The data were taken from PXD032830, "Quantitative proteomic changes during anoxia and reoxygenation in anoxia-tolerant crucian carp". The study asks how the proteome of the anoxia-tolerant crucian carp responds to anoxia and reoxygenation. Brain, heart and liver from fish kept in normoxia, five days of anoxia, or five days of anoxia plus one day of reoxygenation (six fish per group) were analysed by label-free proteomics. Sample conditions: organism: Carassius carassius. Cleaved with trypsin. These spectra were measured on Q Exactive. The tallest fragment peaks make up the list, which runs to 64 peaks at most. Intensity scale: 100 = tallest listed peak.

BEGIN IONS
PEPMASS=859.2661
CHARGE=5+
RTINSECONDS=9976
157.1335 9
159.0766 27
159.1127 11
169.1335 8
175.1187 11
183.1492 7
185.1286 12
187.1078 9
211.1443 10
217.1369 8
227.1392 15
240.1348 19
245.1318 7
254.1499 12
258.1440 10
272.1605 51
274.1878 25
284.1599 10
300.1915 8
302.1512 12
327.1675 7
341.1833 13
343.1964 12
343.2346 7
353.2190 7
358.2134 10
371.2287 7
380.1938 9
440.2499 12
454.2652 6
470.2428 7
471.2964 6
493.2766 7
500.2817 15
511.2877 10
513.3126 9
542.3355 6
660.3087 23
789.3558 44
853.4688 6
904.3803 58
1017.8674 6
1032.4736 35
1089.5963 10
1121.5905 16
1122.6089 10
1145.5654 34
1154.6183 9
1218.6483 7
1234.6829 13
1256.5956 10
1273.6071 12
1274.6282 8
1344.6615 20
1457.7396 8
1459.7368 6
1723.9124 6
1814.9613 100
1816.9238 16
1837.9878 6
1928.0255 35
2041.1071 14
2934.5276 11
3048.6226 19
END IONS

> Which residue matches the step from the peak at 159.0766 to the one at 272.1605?
The gap amounts to 113.0839; the matching residue is leucine or isoleucine (L/I) at residue mass 113.0841.

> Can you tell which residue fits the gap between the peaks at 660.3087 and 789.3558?
Here the gap is 129.0471, a match for glutamate (E) with its residue mass of 129.0426.

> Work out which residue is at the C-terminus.
Arginine, i.e. R.

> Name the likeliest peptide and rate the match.
#1 SALASVIMGLSTILGKDNTIEHLLPLFLAQLKDEC[Carbamidomethyl]PEVR, probability 0.99

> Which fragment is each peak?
{"157.13": "internal AL-28", "159.08": "b(2)", "159.11": "internal SV-28", "175.12": "y(1)", "183.15": "internal LP-28", "185.13": "internal AL", "187.11": "internal SV", "211.14": "internal LP", "217.14": "internal IM-28", "240.13": "internal ASV-18", "245.13": "internal IM", "254.15": "b(3)-18", "258.14": "internal ASV", "272.16": "b(3)", "274.19": "y(2)", "300.19": "internal SVI", "302.15": "internal IMG", "343.20": "b(4)", "358.21": "internal PLF", "371.23": "internal LASV", "380.19": "internal IEH", "471.30": "internal LPLF", "493.28": "internal IEHL", "500.28": "y(4)", "511.29": "b(6)-18", "542.34": "internal PLFLA", "660.31": "y(5)", "789.36": "y(6)", "904.38": "y(7)", "1032.47": "y(8)", "1089.60": "y(18)(2+)", "1145.57": "y(9)", "1256.60": "y(10)-17", "1273.61": "y(10)", "1344.66": "y(11)", "1457.74": "y(12)", "1459.74": "y(25)-17(2+)", "1814.96": "y(15)", "1928.03": "y(16)", "2041.11": "y(17)", "3048.62": "y(26)"}